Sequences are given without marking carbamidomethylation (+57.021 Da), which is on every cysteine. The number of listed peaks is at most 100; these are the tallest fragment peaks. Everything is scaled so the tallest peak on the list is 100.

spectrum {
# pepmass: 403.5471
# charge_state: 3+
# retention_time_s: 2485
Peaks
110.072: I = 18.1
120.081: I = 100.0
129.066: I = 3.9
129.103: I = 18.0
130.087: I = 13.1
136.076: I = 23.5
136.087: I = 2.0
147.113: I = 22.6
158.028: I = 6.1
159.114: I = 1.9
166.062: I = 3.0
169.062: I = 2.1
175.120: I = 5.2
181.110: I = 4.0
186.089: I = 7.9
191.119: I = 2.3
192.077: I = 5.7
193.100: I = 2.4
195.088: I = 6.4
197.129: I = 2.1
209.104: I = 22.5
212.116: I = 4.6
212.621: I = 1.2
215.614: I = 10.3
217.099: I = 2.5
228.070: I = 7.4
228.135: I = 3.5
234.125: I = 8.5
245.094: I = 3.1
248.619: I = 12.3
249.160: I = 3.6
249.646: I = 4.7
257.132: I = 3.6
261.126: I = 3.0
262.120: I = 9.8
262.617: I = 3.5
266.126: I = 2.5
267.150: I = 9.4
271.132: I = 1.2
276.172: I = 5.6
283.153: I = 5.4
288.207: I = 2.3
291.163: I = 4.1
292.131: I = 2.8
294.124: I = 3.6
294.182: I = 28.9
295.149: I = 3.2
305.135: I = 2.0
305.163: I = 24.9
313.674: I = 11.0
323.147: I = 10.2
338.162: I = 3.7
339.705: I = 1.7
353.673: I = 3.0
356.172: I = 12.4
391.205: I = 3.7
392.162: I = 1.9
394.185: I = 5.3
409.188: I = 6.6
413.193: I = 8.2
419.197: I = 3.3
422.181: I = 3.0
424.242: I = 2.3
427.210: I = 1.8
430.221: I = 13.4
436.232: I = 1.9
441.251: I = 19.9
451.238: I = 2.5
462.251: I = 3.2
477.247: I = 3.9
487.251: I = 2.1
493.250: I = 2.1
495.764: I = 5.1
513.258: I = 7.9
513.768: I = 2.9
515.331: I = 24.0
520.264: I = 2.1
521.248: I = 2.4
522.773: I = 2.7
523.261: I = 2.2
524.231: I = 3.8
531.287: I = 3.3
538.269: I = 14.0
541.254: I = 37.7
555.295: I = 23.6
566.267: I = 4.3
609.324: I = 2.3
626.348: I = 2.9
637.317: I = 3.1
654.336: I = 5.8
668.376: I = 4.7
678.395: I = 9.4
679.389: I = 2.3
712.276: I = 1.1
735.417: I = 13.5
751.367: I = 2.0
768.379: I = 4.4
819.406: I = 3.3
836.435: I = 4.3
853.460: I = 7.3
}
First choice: FAHGQINFFK (very strong, 99%)
Chemical formula: C59H81N15O13
Matched intensity: 61%
Cleavages seen: 9 of 9
Species: Homo sapiens
Precursor neutral mass: 1207.619 Da
Stretches of unproven order: none
Fragment annotation: 110.07 -> imm H, 120.08 -> imm F, 129.10 -> y1-H2O, 130.09 -> y1-NH3, 147.11 -> y1, 181.11 -> internal-AH-CO, 186.09 -> internal-GQ, 191.12 -> a2, 195.09 -> internal-HG, 209.10 -> internal-AH, 228.14 -> internal-IN, 234.13 -> internal-NF-CO, 262.12 -> internal-NF, 262.62 -> b5-NH3(2+), 266.13 -> internal-AHG, 271.13 -> b5(2+), 276.17 -> y2-H2O, 294.18 -> y2, 323.15 -> internal-HGQ, 338.16 -> b3-H2O, 356.17 -> b3, 394.19 -> internal-AHGQ, 409.19 -> internal-NFF, 413.19 -> b4, 436.23 -> internal-HGQI, 441.25 -> y3, 487.25 -> y8-NH3(2+), 495.76 -> y8(2+), 513.26 -> a5, 522.77 -> y9-NH3(2+), 524.23 -> b5-NH3, 531.29 -> y9(2+), 538.27 -> y4-NH3, 541.25 -> b5, 555.30 -> y4, 626.35 -> a6, 637.32 -> b6-NH3, 654.34 -> b6, 668.38 -> y5, 768.38 -> b7, 836.44 -> y7-NH3, 853.46 -> y7

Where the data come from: Organism of origin: Homo sapiens. The fragments were produced by HCD.